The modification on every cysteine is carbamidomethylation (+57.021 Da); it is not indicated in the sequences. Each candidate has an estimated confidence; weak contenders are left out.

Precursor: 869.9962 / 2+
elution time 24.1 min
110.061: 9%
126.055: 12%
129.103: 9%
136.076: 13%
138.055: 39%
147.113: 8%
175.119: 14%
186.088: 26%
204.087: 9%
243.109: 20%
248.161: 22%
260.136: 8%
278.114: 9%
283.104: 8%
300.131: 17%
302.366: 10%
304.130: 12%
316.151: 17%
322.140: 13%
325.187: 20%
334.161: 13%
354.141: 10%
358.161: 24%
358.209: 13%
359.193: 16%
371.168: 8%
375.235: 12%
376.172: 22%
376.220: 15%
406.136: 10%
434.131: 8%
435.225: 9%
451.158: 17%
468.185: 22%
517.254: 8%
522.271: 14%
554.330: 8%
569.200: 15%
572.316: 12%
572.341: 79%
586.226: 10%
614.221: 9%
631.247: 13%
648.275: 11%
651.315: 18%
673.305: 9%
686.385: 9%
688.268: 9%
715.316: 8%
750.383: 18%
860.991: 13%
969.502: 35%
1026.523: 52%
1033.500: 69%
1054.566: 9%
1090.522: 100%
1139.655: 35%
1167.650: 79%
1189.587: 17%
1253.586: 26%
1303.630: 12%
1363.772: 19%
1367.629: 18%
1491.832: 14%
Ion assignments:
147.113 y1
248.161 y2
376.220 y3
572.341 y5
572.316 b5
1054.566 b10
1167.650 b11
1363.772 b13
1491.832 b14
129.103 y1-H2O
358.209 y3-H2O
359.193 y3-NH3
554.330 y5-H2O
1139.655 a11
860.991 precursor-H2O^2
325.187 PVQ internal
Candidate: SNLTRPGQISIPVQTK [good, 90%]
PTMs: none; Elemental formula: C75H131N23O24; Mass error: +2.4 ppm; Precursor neutral mass: 1737.978 Da; Residues the ladder does not order: S1-R5, P6-S10, P12-V13

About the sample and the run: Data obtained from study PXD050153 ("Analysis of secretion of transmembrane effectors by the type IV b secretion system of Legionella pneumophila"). Sample species: Legionella pneumophila. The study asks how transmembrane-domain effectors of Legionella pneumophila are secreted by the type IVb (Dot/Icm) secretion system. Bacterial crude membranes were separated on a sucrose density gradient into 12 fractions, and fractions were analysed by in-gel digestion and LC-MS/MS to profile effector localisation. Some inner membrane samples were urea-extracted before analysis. The proteins underwent trypsin digestion. These are HCD spectra acquired on Q Exactive.